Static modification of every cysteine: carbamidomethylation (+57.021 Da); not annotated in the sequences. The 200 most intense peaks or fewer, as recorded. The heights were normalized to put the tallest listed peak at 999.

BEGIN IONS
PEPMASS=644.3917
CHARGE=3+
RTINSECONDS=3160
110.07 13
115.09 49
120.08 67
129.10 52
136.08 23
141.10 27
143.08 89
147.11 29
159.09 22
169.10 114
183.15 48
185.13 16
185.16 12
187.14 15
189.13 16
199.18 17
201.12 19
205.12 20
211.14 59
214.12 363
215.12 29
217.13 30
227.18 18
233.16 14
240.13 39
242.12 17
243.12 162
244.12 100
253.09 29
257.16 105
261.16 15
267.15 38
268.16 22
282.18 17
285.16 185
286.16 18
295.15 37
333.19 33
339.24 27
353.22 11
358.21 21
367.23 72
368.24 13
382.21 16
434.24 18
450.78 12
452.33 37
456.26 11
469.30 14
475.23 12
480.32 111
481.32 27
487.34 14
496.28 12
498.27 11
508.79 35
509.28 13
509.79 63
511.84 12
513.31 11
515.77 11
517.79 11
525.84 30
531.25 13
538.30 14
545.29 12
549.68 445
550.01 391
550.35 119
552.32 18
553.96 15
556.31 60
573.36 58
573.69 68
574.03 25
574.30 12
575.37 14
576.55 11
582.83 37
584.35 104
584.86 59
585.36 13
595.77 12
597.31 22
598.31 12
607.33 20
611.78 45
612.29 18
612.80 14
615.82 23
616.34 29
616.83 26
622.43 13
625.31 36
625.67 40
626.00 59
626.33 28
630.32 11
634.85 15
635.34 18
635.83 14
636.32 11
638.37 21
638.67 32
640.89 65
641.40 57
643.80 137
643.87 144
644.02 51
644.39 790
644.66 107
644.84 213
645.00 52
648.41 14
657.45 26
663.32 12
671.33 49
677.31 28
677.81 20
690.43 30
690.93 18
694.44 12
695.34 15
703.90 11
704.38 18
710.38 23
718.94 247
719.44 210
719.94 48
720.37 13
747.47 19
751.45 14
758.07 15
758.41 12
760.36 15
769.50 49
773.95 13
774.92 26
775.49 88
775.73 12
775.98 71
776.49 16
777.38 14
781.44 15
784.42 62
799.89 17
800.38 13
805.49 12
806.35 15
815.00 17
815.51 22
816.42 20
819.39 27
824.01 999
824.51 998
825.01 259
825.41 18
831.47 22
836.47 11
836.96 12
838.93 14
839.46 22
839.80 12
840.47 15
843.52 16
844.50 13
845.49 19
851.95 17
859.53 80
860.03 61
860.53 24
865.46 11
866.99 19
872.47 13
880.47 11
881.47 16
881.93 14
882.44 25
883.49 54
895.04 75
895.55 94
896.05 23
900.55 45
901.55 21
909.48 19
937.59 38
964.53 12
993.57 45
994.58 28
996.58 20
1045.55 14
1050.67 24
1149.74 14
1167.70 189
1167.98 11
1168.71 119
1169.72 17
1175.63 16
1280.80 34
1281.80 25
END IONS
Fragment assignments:
824.01 y16++
824.51 y16++ isotope
214.12 b3+
825.01 y16++ 2nd isotope
718.94 y14++
719.44 y14++ isotope
1167.70 y11+
285.16 b4+
1168.71 y11+ isotope
169.10 int AP
480.32 int PLGVL
257.16 a4+
584.35 y11++
895.55 y18++ isotope
143.08 b2+
859.53 y17++
895.04 y18++
367.23 int PLGV
573.69 y17+++ isotope
640.89 y12++
860.03 y17++ isotope
584.86 y11++ isotope
211.14 int PL
573.36 y17+++
641.40 y12++ isotope
129.10 y1-H2O+
115.09 a2+
183.15 int PL-CO
719.94 y14++ 2nd isotope
900.55 y8+
240.13 int AAP
267.15 b4-H2O+
1280.80 y12+
690.43 y13++
215.12 b3+ isotope
147.11 y1+
481.32 int PLGVL isotope
141.10 int AP-CO
657.45 y6+
1281.80 y12+ isotope
574.03 y17+++ 2nd isotope
896.05 y18++ 2nd isotope
159.09 W immonium
268.16 int PLG
901.55 y8+ isotope
286.16 b4+ isotope
552.32 b7+
690.93 y13++ isotope
282.18 int APL
1169.72 y11+ 2nd isotope
185.13 int LA
843.52 y7+
382.21 b5+
487.34 y4+
368.24 int PLGV isotope
585.36 y11++ 2nd isotope
450.78 y8++
Best candidate: AAAAPLGVLPAVGWGLAIRK
Posterior probability: 0.99
Mods: none
Precursor mass error: +0.8 ppm
Bonds covered: 13 of 19
Order not shown by the fragments: P10-V12, G15-L16, A17-R19

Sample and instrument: Precursor fragmentation: HCD. These are synthetic peptides, not a digest.